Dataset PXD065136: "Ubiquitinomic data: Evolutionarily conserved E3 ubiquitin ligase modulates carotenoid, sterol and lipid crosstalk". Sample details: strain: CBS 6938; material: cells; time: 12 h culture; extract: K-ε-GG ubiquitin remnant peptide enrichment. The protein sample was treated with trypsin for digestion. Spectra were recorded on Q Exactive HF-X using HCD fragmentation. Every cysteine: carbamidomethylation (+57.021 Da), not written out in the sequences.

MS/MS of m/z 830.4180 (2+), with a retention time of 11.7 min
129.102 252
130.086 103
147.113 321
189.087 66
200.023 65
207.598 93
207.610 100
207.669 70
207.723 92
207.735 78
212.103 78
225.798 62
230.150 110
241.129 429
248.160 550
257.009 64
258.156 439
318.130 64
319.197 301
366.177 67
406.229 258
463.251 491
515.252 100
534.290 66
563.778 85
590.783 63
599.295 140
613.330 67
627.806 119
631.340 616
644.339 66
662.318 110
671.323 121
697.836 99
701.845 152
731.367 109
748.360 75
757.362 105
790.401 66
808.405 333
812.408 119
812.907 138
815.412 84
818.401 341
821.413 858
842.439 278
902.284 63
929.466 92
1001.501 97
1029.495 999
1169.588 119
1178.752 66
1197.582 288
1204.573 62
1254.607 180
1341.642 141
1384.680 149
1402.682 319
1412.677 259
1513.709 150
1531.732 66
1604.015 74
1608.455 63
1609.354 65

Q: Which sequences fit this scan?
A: TRPTSTSSPNPAGSATK [near certain, 99%]

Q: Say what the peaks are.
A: b10 1029.495 | p-H2O 2+ 821.413 | y7 631.340 | y2 248.160 | y5 463.251 | b2 258.156 | b2-NH3 241.129 | b8 818.401 | y1 147.113 | y15 1402.682 | y3 319.197 | b12 1197.582 | y9 842.439 | b15 1412.677 | y4 406.229 | y1-H2O 129.102 | b13 1254.607 | y15 2+ 701.845 | y15-H2O 1384.680 | b14 1341.642 | b12 2+ 599.295 | b14 2+ 671.323 | b13 2+ 627.806 | a12 1169.588 | y2-H2O 230.150 | b14-H2O 2+ 662.318 | b7 731.367 | b16 2+ 757.362 | y1-NH3 130.086 | b10 2+ 515.252 | b15-H2O 2+ 697.836 | a10 1001.501 | y10 929.466 | b11 2+ 563.778 | int. PN 212.103 | b16-H2O 2+ 748.360 | y7-H2O 613.330 | a8 790.401 | y6 534.290 | b6 644.339 | int. TS 189.087 | b12-NH3 2+ 590.783 | y13 1204.573

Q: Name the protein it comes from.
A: Nuclear AAA ATPase (VCP subfamily) (A0A0F7SQN9), residues 73 to 89.